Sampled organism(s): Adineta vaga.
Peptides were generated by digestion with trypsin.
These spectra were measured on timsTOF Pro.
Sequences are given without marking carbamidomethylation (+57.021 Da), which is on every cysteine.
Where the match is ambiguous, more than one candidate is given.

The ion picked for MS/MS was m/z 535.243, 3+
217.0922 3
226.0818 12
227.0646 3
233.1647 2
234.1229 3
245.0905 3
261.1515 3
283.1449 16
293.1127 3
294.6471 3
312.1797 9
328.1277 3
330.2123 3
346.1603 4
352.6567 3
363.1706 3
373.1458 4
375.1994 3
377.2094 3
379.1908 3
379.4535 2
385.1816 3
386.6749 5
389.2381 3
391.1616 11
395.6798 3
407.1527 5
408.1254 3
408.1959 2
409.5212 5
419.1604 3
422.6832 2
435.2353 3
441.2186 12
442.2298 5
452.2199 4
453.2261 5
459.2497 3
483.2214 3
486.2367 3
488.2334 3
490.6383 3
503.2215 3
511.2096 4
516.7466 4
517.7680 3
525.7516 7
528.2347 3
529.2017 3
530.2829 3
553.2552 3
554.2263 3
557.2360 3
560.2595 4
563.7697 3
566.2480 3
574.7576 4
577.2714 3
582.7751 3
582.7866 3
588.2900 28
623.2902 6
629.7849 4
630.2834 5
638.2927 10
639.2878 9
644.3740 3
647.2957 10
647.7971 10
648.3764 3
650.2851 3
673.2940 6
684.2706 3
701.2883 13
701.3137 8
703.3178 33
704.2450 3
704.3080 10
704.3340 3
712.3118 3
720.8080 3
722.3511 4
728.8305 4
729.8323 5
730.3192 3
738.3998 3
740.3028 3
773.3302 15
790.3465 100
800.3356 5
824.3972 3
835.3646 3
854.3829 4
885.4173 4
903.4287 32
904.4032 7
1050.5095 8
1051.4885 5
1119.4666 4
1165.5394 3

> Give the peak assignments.
312.18 y2, 441.22 y3, 588.29 y4, 294.65 y4^2, 703.32 y5, 790.35 y6, 395.68 y6^2, 903.43 y7, 452.22 y7^2, 1050.51 y8, 525.75 y8^2, 582.78 y9^2, 647.30 y10^2, 728.83 y11^2, 554.23 b4, 701.29 b5, 773.33 y6-NH3, 386.67 y6-H2O^2, 885.42 y7-H2O, 516.75 y8-H2O^2, 638.29 y10-H2O^2, 684.27 b5-NH3, 283.14 a2, 673.29 a5, 293.11 int YE, 391.16 int ENF, 529.20 int DFEH, 647.80 y10^2+i

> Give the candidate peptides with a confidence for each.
{"FYENFLSDFEHR": "99%"}

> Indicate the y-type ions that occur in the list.
y2, y3, y4, y5, y6, y7, y8, y9, y10 and y11.

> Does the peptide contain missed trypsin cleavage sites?
It has none.